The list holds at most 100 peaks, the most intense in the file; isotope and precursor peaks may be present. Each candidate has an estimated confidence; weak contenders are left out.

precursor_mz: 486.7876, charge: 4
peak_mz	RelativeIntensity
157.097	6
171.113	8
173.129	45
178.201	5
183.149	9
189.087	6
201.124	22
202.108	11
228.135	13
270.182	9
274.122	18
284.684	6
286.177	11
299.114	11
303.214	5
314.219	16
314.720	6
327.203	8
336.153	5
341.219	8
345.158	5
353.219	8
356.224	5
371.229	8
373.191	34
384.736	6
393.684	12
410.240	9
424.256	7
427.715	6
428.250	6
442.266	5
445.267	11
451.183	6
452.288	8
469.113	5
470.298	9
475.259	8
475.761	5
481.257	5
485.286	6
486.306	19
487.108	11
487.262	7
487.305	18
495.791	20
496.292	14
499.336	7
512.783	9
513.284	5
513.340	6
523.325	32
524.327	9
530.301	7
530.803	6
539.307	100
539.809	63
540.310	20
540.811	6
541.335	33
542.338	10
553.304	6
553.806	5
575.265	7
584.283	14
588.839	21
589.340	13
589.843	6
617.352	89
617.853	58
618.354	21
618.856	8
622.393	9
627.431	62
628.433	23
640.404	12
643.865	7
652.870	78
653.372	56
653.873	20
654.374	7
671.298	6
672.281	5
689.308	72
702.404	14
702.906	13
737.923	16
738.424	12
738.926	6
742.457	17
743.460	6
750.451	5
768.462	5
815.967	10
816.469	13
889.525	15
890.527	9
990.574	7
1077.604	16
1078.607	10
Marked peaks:
303.214,y2
627.431,y5
314.219,y5++
742.457,y6
889.525,y7
445.267,y7++
990.574,y8
495.791,y8++
1077.604,y9
539.307,y9++
588.839,y10++
617.352,y11++
652.870,y12++
702.404,y13++
737.923,y14++
815.967,y16++
201.124,b2
371.229,b4
470.298,b5
541.335,b6
640.404,b7
768.462,b9
530.301,y9-H2O++
643.865,y12-H2O++
353.219,b4-H2O
452.288,b5-H2O
523.325,b6-H2O
622.393,b7-H2O
750.451,b9-H2O
173.129,a2
513.340,a6
157.097,internal GV
171.113,internal IG
189.087,internal ST
228.135,internal GVA
270.182,internal VIG
327.203,internal GVAV
336.153,internal STF
341.219,internal IGVA
451.183,internal STFD
314.720,y5++ isotope
496.292,y8++ isotope
524.327,b6-H2O isotope
530.803,y9-H2O++ isotope
539.809,y9++ isotope
540.310,y9++ 2nd isotope
540.811,y9++ 3rd isotope
542.338,b6 isotope
589.340,y10++ isotope
589.843,y10++ 2nd isotope
617.853,y11++ isotope
618.354,y11++ 2nd isotope
618.856,y11++ 3rd isotope
628.433,y5 isotope
653.372,y12++ isotope
653.873,y12++ 2nd isotope
654.374,y12++ 3rd isotope
702.906,y13++ isotope
738.424,y14++ isotope
738.926,y14++ 2nd isotope
743.460,y6 isotope
816.469,y16++ isotope
890.527,y7 isotope
1078.607,y9 isotope
Putative peptide: TVIGVAVAGVSTFDPVKRK
Confidence in the match: confident, 99%
Modified residues: none | Monoisotopic mass: 1943.1204 Da | Share of listed intensity explained: 76% | Backbone bonds with an ion: 14 of 18 | Precursor neutral mass: 1943.121 Da

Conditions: The sample is from Physcomitrium patens. Peptidomic mass spectrometry of the moss Physcomitrella patens was used to validate translation of small open reading frames predicted in long non-coding RNAs. Sample conditions: material: gametophore; extract: endogenous peptides. These peptides were analyzed without prior protease digestion. The fragmentation method was HCD, and the measurements were made on Q Exactive HF.